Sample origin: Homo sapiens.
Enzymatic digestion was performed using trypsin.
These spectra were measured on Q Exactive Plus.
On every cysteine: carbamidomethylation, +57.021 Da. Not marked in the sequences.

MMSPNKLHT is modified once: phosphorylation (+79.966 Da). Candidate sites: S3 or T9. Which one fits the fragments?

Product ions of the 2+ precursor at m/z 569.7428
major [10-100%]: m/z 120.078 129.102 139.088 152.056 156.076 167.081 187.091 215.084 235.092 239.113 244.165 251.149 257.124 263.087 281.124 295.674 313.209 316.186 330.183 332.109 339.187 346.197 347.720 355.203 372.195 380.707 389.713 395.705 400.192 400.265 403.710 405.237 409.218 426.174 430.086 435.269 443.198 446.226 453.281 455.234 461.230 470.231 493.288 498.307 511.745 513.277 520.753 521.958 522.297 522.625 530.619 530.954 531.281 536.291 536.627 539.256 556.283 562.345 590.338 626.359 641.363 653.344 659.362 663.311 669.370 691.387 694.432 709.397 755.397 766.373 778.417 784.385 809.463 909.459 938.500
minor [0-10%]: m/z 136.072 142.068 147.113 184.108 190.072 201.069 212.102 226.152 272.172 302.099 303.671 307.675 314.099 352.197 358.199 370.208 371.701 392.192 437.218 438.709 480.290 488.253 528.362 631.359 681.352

The site is S3, that is, MMS[Phospho]PNKLHT. A modification at S3 accounts for y2 at 257.124, y4 at 498.307 and y6 at 709.397, whereas one at T9 does not.

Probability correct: 99%
What each peak is:
y7-H3PO4^2	389.713
b3-H3PO4	332.109
y6	709.397
y2	257.124
a2	235.092
y2-H2O	239.113
y8-H3PO4^2	455.234
prec-H3PO4^2	520.753
internal PNKLH	590.338
b2	263.087
b7-H3PO4	784.385
y7-H3PO4	778.417
y4	498.307
internal PNKL	453.281
y8-H3PO4	909.459
b3	430.086
b8-H3PO4^2	461.230
y6-H2O	691.387
internal NKLH	493.288
y6^2	355.203
y6-H2O^2	346.197
y3	370.208
y3-H2O	352.197
y4-H2O	480.290